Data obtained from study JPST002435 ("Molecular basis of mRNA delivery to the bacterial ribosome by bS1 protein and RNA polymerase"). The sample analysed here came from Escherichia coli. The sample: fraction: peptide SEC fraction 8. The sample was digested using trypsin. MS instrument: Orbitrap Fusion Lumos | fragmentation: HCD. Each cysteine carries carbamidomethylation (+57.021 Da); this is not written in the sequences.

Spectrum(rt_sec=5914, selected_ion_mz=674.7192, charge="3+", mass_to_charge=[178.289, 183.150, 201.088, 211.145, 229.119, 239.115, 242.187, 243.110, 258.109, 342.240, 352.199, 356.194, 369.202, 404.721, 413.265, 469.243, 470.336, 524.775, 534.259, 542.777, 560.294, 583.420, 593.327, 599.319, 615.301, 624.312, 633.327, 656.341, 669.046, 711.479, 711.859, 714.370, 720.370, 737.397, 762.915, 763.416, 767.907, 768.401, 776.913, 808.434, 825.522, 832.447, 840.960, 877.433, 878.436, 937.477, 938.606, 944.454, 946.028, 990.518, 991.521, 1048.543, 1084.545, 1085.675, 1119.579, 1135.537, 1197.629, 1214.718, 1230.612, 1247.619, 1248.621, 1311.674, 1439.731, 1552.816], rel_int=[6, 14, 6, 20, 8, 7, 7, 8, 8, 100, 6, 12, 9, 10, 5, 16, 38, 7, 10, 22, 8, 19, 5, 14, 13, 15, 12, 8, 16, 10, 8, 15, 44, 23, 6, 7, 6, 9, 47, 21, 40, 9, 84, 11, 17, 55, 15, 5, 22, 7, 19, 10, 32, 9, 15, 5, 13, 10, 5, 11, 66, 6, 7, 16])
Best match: THLASNLAEFLNQLKPLL (prob. 0.99)
Precursor error: +2.4 ppm
Intensity explained: 76%
Backbone bonds with an ion: 13 of 17
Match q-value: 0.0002
Source protein: Protein Syd (syd, P0A8U0)
Protein's organism: Escherichia coli
Measured neutral mass: 2021.136 Da
Order not fixed by the main ion series: T1-H2, A4-N6, P16-L17
Annotated peaks:
342.240: y3
470.336: y4
583.420: y5
711.479: y6
825.522: y7
413.265: y7^2
938.606: y8
1085.675: y9
1214.718: y10
239.115: b2
352.199: b3
624.312: b6
737.397: b7
369.202: b7^2
808.434: b8
404.721: b8^2
937.477: b9
469.243: b9^2
1084.545: b10
542.777: b10^2
1197.629: b11
599.319: b11^2
1311.674: b12
656.341: b12^2
1439.731: b13
720.370: b13^2
1552.816: b14
776.913: b14^2
840.960: b15^2
946.028: b17^2
534.259: b10-17^2
711.859: b13-17^2
767.907: b14-18^2
768.401: b14-17^2
832.447: b15-17^2
669.046: precursor-17^3
183.150: internal PL-28
201.088: internal AE
211.145: internal PL
242.187: internal LK
243.110: internal NQ
356.194: internal LNQ